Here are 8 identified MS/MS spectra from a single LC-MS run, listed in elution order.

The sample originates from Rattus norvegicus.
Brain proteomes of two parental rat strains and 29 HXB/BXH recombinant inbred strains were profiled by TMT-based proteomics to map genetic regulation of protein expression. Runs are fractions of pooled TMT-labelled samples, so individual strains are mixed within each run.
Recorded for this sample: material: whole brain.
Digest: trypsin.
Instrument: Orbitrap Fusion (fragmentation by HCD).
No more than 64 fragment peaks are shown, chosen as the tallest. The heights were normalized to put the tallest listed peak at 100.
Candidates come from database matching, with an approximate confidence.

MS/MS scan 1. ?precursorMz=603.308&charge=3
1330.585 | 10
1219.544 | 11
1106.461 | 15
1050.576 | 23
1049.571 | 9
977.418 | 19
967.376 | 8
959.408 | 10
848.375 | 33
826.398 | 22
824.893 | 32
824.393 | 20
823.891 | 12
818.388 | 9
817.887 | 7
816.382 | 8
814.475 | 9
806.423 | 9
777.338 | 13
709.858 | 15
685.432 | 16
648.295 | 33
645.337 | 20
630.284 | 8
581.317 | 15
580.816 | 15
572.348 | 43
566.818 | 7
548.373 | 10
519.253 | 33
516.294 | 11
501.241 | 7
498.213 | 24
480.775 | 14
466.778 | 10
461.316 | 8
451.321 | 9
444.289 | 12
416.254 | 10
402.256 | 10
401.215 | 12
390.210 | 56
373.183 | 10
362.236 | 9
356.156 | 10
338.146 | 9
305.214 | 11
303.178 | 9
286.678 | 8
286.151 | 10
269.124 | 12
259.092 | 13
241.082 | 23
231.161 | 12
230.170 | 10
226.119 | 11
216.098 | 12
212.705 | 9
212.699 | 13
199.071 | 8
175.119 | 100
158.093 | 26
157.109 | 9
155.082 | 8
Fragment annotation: 175.119 y1; 303.178 y2; 390.210 y3; 519.253 y4; 648.295 y5; 777.338 y6; 848.375 y7; 977.418 y8; 1106.461 y9; 1219.544 y10; 461.316 b1; 231.161 b1++; 416.254 b4++; 480.775 b5++; 516.294 b6++; 580.816 b7++; 645.337 b8++; 709.858 b9++; 157.109 y1-H2O; 158.093 y1-NH3; 286.151 y2-NH3; 373.183 y3-NH3; 501.241 y4-H2O; 630.284 y5-H2O; 959.408 y8-H2O; 1330.585 y11-NH3; 572.348 b2-NH3; 286.678 b2-NH3++; 685.432 b3-NH3; 814.475 b4-NH3; 216.098 int SQ; 241.082 int EE-H2O; 259.092 int EE; 305.214 intact tag; 581.317 b7++ iso1
Proposed sequence: (tmtpro)-RQLEEAEEESQR (confidence 99%)
Elemental formula: C67[13C]7H123N21[15N]2O29; Source protein: Myosin-11 (Fragments) (Myh11, Q63862); Location: 1239-1250; Neutral mass: 1806.902 Da; Stretches of unproven order: none

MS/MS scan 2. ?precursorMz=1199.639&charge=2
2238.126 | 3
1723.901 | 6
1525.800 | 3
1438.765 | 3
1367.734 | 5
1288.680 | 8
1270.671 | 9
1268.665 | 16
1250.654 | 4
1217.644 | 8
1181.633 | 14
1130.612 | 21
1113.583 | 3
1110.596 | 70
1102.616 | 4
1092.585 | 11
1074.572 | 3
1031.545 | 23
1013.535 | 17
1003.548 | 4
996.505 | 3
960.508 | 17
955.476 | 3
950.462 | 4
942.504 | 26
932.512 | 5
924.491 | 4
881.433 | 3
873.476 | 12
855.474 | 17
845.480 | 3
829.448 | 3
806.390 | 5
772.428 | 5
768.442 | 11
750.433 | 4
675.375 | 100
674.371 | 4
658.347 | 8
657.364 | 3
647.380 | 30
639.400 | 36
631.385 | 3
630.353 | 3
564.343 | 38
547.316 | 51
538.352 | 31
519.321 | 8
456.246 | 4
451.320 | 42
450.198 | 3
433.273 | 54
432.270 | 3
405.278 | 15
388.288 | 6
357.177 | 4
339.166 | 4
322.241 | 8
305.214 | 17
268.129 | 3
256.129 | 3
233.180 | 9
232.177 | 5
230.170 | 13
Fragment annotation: 451.320 y1; 538.352 y2; 639.400 y3; 768.442 y4; 855.474 y5; 942.504 y6; 1013.535 y7; 1110.596 y8; 1181.633 y9; 1268.665 y10; 1367.734 y11; 1438.765 y12; 1525.800 y13; 1723.901 y15; 433.273 b1; 547.316 b2; 675.375 b3; 772.428 b4; 873.476 b5; 960.508 b6; 1031.545 b7; 1130.612 b8; 1217.644 b9; 1288.680 b10; 750.433 y4-H2O; 924.491 y6-H2O; 1092.585 y8-H2O; 1250.654 y10-H2O; 657.364 b3-H2O; 658.347 b3-NH3; 1113.583 b8-NH3; 1270.671 b10-H2O; 405.278 a1; 519.321 a2; 647.380 a3; 845.480 a5; 932.512 a6; 1003.548 a7; 1102.616 a8; 256.129 int SAP; 357.177 int PTSA; 456.246 int PTSAV; 305.214 intact tag
Proposed sequence: (tmtpro)-QNQPTSAVSAPASSETSK(tmtpro) (confidence 99%)
Elemental formula: C88[13C]14H170N24[15N]4O37; Source protein: E3 SUMO-protein ligase RanBP2 (Ranbp2, A0A8I5YC36); Location: 1625-1642; Neutral mass: 2397.263 Da; Stretches of unproven order: none

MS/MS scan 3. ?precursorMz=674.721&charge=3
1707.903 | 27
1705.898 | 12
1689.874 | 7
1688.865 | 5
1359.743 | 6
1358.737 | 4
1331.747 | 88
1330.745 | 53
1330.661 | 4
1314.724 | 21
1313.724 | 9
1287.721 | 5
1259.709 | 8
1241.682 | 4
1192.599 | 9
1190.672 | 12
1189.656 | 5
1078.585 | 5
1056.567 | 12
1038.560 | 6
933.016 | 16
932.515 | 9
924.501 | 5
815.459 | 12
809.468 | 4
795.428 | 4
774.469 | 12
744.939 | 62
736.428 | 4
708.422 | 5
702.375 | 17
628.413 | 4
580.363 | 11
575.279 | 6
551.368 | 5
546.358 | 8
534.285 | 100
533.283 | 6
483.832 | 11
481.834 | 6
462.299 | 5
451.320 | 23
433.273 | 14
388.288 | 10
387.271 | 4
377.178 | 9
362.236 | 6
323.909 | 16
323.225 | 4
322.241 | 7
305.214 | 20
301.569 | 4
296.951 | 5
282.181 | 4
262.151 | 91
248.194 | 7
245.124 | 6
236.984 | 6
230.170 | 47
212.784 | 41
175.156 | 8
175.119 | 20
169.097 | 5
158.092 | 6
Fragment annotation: 451.320 y1; 580.363 y2; 708.422 y3; 809.468 y4; 744.939 y10++; 362.236 b1; 534.285 b3; 702.375 b5; 815.459 b6; 1314.724 b10; 1190.672 y7-NH3; 736.428 y10-NH3++; 282.181 int PAL; 551.368 int PALIR; 305.214 intact tag
Proposed sequence: (tmtpro)-GGDPALIRETQEK(tmtpro) (confidence 99%)
Elemental formula: C75[13C]14H150N20[15N]4O28; Source protein: Serine--tRNA ligase, cytoplasmic (Sars1, Q6P799); Location: 13-25; Neutral mass: 2021.141 Da; Stretches of unproven order: G2-D3, P4-A5, I7-E9

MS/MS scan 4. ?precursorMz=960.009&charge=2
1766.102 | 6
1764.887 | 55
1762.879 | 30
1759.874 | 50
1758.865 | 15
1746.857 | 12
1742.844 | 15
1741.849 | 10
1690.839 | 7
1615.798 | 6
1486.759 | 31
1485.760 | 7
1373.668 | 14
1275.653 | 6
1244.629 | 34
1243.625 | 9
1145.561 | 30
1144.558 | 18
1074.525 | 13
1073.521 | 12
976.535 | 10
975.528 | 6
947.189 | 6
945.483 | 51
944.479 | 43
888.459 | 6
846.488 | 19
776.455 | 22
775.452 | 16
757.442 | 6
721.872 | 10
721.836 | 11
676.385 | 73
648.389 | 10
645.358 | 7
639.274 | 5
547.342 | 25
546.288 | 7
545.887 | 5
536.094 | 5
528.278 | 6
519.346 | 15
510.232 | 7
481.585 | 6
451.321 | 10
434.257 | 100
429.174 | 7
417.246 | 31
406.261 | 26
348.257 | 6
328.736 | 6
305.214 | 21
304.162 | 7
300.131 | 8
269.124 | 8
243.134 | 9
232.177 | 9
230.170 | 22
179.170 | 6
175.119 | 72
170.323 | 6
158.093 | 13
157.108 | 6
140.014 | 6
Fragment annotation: 175.119 y1; 304.162 y2; 417.246 y3; 546.288 y4; 645.358 y5; 944.479 y9; 1073.521 y10; 1144.558 y11; 1243.625 y12; 1485.760 y14; 434.257 b1; 547.342 b2; 676.385 b3; 775.452 b4; 846.488 b5; 975.528 b6; 157.108 y1-H2O; 158.093 y1-NH3; 528.278 y4-H2O; 757.442 b4-H2O; 406.261 a1; 519.346 a2; 648.389 a3; 243.134 int LE; 300.131 int GGGQ; 305.214 intact tag; 945.483 y9 iso1; 1074.525 y10 iso1
Proposed sequence: (tmtpro)-ELEVAEGGGQVELER (confidence 99%)
Elemental formula: C75[13C]7H136N20[15N]2O30; Source protein: Hsp90 co-chaperone Cdc37 (Cdc37, Q63692); Location: 70-84; Neutral mass: 1918.003 Da; Stretches of unproven order: G7-Q10

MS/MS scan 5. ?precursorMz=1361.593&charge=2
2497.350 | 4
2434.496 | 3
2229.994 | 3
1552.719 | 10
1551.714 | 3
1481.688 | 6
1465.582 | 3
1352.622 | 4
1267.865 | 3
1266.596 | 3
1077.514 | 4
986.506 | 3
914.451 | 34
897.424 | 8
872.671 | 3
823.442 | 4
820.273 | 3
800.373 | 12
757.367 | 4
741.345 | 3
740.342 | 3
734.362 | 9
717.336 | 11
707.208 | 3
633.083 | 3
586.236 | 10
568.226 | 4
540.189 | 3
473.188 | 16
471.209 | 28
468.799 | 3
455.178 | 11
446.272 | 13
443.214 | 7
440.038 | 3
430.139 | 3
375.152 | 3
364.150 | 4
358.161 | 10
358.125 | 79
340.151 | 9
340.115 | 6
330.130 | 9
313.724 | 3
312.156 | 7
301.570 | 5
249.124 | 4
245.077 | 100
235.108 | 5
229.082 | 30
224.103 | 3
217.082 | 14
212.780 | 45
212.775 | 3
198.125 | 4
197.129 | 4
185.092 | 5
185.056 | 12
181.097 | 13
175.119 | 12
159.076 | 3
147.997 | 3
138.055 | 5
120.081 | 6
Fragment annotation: 175.119 y1; 446.272 y4; 734.362 y6; 229.082 b2; 358.125 b3; 471.209 b4; 586.236 b5; 717.336 y6-NH3; 914.451 y8-CH4SO; 1077.514 y9-CH4SO; 1352.622 y12-CH4SO; 1551.714 y15-CH4SO; 340.115 b3-H2O; 568.226 b5-H2O; 330.130 a3; 443.214 a4; 340.151 int DEI-H2O; 358.161 int DEI; 364.150 int DFT; 375.152 int TTGD; 473.188 int DEID; 120.081 F immonium
Proposed sequence: (ac)-ADEIDFTTGDAGASSTYPM(ox)QC(cam)SALR (confidence 90%)
Elemental formula: C112H172N30O45S2; Source protein: Eukaryotic translation initiation factor 5A (Eif5a2, G3V7J7); Location: 2-26; Neutral mass: 2721.171 Da; Stretches of unproven order: A1-D2, F6-M19, Q20-C21, S22-L24

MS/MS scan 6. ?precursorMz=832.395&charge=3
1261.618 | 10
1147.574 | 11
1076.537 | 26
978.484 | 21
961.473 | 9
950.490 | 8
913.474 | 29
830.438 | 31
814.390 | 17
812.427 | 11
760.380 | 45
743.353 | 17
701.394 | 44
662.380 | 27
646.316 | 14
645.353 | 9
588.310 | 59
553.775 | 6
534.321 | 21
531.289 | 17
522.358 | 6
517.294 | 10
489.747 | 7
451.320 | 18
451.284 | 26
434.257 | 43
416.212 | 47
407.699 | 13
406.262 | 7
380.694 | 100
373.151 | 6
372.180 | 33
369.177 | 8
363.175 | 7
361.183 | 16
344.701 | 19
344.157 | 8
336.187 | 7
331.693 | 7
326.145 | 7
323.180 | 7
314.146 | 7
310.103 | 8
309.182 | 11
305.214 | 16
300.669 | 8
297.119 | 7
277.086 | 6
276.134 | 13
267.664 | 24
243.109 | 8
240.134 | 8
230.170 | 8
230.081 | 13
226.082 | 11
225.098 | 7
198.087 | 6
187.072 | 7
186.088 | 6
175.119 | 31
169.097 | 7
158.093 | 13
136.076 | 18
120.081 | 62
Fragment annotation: 175.119 y1; 361.183 y3; 531.289 y5; 588.310 y6; 701.394 y7; 830.438 y8; 434.257 b1; 158.093 y1-NH3; 344.157 y3-NH3; 812.427 y8-H2O; 913.474 y9-CH4SO; 1076.537 y10-CH4SO; 1147.574 y11-CH4SO; 1261.618 y12-CH4SO; 517.294 b2-CH4SO; 645.353 b3-CH4SO; 760.380 b4-CH4SO; 978.484 b6-CH4SO; 406.262 a1; 314.146 int QNA; 120.081 F immonium; 136.076 Y immonium; 305.214 intact tag
Proposed sequence: (tmtpro)-EM(ox)QDAFQNAYM(ox)ELGGLGER (confidence 90%)
Elemental formula: C99[13C]7H164N26[15N]2O37S2; Source protein: Sodium/potassium-transporting ATPase subunit alpha-2 (Atp1a2, P06686); Location: 530-548; Neutral mass: 2494.163 Da; Stretches of unproven order: M2-M11, G15-L16, G17-E18

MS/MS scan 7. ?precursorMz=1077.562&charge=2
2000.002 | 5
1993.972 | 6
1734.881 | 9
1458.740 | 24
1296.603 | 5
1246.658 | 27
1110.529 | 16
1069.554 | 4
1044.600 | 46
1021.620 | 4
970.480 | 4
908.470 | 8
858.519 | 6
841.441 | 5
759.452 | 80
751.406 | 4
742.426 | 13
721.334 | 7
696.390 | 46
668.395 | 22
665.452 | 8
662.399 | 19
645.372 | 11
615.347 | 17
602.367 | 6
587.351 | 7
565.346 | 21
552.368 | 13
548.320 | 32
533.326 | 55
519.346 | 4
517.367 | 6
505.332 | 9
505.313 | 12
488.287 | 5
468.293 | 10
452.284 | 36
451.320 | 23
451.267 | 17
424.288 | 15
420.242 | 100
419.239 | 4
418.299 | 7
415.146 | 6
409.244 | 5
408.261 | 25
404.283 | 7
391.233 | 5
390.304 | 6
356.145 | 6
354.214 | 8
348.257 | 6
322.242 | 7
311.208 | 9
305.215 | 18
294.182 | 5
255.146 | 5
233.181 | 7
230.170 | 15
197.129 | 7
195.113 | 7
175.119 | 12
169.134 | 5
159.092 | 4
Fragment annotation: 175.119 y1; 468.293 y4; 565.346 y5; 662.399 y6; 759.452 y7; 858.519 y8; 1044.600 y9; 1246.658 y11; 1458.740 y13; 1734.881 y15; 420.242 b1; 533.326 b2; 696.390 b3; 908.470 b5; 1110.529 b7; 1296.603 b8; 354.214 y3-NH3; 451.267 y4-NH3; 548.320 y5-NH3; 645.372 y6-NH3; 742.426 y7-NH3; 505.332 a2; 668.395 a3; 169.134 int VP-CO; 195.113 int PP; 197.129 int VP; 294.182 int VPP; 391.233 int VPPP; 415.146 int PDSD; 488.287 int PPPPV; 159.092 W immonium; 305.215 intact tag
Proposed sequence: (tmtpro)-DLYPDSDWVPPPPPVR (confidence 99%)
Elemental formula: C95[13C]7H149N21[15N]2O28; Source protein: RNA-binding protein 15 (Rbm15, M0R3Z8); Location: 578-593; Neutral mass: 2153.109 Da; Stretches of unproven order: P4-D5, S6-D7, P13-V15

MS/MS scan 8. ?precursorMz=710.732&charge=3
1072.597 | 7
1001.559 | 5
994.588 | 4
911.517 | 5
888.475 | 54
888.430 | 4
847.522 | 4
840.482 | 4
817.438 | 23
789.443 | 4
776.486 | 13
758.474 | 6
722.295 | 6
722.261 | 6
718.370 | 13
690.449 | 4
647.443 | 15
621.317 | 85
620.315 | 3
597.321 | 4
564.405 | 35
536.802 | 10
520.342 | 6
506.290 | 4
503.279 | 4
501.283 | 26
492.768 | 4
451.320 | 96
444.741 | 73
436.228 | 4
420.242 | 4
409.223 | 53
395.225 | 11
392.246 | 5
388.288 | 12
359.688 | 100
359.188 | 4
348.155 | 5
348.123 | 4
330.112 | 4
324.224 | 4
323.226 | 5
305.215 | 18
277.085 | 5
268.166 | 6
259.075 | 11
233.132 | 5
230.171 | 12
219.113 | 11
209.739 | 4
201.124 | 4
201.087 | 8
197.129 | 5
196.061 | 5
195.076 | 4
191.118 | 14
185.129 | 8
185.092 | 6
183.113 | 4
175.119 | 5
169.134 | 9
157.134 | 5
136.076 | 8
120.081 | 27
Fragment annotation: 451.320 y1; 564.405 y2; 840.482 y4; 911.517 y5; 392.246 b1; 506.290 b2; 621.317 b3; 718.370 b4; 817.438 b5; 888.475 b6; 1001.559 b7; 1072.597 b8; 647.443 y3-CH4SO; 776.486 y4-CH4SO; 847.522 y5-CH4SO; 994.588 y6-CH4SO; 789.443 a5; 268.166 int PVA; 330.112 int AEM(ox)-H2O; 348.123 int AEM(ox); 348.155 int FAE; 120.081 F immonium; 305.215 intact tag
Proposed sequence: (tmtpro)-SNDPVALAFAEM(ox)LK(tmtpro) (confidence 99%)
Elemental formula: C83[13C]14H158N18[15N]4O28S; Source protein: Tropomodulin-2 (Tmod2, P70566); Location: 238-251; Neutral mass: 2129.174 Da; Stretches of unproven order: E11-M12